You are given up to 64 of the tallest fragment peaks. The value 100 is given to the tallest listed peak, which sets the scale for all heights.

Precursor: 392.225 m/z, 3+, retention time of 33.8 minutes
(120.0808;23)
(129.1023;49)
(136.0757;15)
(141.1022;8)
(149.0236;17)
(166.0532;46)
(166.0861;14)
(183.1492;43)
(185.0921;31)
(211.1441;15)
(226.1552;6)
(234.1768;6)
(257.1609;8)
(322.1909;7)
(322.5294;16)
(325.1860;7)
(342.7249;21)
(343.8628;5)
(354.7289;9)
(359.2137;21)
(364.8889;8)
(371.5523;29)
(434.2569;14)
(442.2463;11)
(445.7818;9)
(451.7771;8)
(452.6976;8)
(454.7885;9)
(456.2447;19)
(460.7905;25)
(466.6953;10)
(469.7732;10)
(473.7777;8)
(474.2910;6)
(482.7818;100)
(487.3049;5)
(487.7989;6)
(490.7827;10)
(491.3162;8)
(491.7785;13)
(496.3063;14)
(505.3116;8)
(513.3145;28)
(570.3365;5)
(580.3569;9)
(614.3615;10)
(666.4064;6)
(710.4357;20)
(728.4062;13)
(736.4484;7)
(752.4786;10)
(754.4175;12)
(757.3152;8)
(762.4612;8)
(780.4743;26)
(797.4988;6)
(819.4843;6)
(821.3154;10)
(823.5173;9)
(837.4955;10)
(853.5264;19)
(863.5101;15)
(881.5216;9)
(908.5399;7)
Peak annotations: y1 +M(ox) = 166.0532 | b2 +KP = 226.1552 | b6++ = 354.7289 | b8++ +VT = 454.7885 | b9++ +T = 505.3116 | b8-H2O++ = 445.7818 | b9-H2O++ = 496.3063
Matches:
  KPINVRVTTM(ox) (confidence 0.90)
PTMs: oxidation on M10
Formula: C50H91N15O15S
Share of listed intensity explained: 11%
Stretches of unproven order: K1-P2, I3-R6, V7-T8

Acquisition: The specimen is from Homo sapiens. Sample details: extract: HLA-I bound peptides (immunoprecipitation). Was there a digestion step? No, the peptides were measured without protease treatment. Acquisition: HCD on Orbitrap Fusion Lumos.